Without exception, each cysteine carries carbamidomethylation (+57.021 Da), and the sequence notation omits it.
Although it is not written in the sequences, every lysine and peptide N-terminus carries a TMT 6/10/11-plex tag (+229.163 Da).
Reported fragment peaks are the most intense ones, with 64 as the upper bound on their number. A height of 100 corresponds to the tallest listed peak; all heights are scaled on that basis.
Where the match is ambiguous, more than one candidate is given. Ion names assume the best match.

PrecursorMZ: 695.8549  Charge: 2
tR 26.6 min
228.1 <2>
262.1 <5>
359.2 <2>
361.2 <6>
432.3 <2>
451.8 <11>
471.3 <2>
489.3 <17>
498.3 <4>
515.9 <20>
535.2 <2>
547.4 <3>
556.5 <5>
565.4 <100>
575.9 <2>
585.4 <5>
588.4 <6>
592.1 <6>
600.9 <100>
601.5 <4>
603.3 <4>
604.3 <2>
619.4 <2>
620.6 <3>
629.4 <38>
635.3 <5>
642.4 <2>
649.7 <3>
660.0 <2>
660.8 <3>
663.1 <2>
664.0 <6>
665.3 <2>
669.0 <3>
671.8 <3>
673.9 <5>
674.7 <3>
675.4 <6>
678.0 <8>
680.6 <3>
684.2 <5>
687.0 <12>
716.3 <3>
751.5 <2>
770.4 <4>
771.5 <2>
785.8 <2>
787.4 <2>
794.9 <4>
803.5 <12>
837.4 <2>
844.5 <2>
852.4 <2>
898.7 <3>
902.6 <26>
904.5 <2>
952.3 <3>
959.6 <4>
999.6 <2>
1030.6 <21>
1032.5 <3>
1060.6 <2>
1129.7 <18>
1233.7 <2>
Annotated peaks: y3 (262.1) | y4 (361.2) | y5-18 (471.3) | y5 (489.3) | b3 (547.4) | y6 (588.4) | b5 (675.4) | p-18^2+ (687.0) | y7 (716.3) | y8-17 (770.4) | y8-17 M+1 (771.5) | b6 (803.5) | b7 (902.6) | b8 (1030.6) | y11 (1032.5) | b9 (1129.7)
Best candidate: ESTGAQVQVAGD
Confidence in the match: 0.99
PTMs: only the fixed ones
Share of listed intensity explained: 27%
Bonds covered: 7 of 11
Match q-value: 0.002
Precursor neutral mass: 1389.695 Da
Specificity: one end was not made by the enzyme
Order taken from the database: S2-T3, G4-A5, A10-D12

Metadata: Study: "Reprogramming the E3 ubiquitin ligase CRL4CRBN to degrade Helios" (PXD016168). The material is from Homo sapiens. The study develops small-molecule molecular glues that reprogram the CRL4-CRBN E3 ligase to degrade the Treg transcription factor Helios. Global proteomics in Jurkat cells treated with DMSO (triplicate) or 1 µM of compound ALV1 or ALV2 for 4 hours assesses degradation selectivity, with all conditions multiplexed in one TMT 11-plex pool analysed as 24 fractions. Experimental condition: run type: fraction series; strain: Jurkat; material: cells; health: T-cell acute lymphoblastic leukemia cell line; time: 4 hours; tmt channels: vehicle (DMSO) x3, ALV1 1 µM, ALV2 1 µM; fraction: 11. The proteins were cleaved with trypsin. Acquisition: CID on Orbitrap Fusion Lumos. Expect fragment mass errors of up to 0.5 m/z.